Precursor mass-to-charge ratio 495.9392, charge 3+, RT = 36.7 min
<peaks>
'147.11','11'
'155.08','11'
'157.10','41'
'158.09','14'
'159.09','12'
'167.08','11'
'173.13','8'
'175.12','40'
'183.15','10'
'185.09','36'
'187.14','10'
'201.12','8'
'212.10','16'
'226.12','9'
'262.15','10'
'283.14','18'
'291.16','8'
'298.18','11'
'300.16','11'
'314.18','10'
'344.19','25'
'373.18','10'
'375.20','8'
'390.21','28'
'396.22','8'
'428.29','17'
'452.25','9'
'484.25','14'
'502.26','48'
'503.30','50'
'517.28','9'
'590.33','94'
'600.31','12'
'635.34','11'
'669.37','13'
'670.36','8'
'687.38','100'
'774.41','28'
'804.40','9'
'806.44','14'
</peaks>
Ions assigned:
| m/z | ion |
|---|---|
| 687.38 | y6 |
| 590.33 | y5 |
| 503.30 | y4 |
| 502.26 | b6 |
| 157.10 | int. SP-CO |
| 175.12 | y1 |
| 185.09 | int. SP |
| 774.41 | y7 |
| 390.21 | y3 |
| 344.19 | y6²⁺ |
| 283.14 | int. GAGP |
| 484.25 | b6-H2O |
| 158.09 | y1-NH3 |
| 669.37 | y6-H2O |
| 155.08 | int. GP |
| 300.16 | b7²⁺ |
| 167.08 | int. SP-H2O |
| 298.18 | int. PLS |
| 262.15 | y2 |
| 314.18 | int. KGAG |
| 373.18 | y3-NH3 |
| 226.12 | int. AGP |
| 291.16 | b7-H2O²⁺ |
| 201.12 | int. LS |
| 173.13 | int. LS-CO |
Possible sequences:
#1 TSKGAGPLSPSIQSR	0.99
Modified residues: none; Formula: C62H108N20O22; Theoretical neutral mass: 1484.7947 Da; Precursor error: +0.7 ppm; Bonds covered: 9 of 14; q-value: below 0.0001; Protein: Receptor-type tyrosine-protein phosphatase F (PTPRF, F7DNP8); Location: 992-1006; Neutral mass: 1484.796 Da; Residues whose order the peaks leave open: T1-G6

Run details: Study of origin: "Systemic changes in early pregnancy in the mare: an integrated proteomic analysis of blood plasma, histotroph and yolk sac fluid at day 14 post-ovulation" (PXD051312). The sample is from Equus caballus. Digestion of the proteins employed trypsin. Fragment ions were generated by HCD.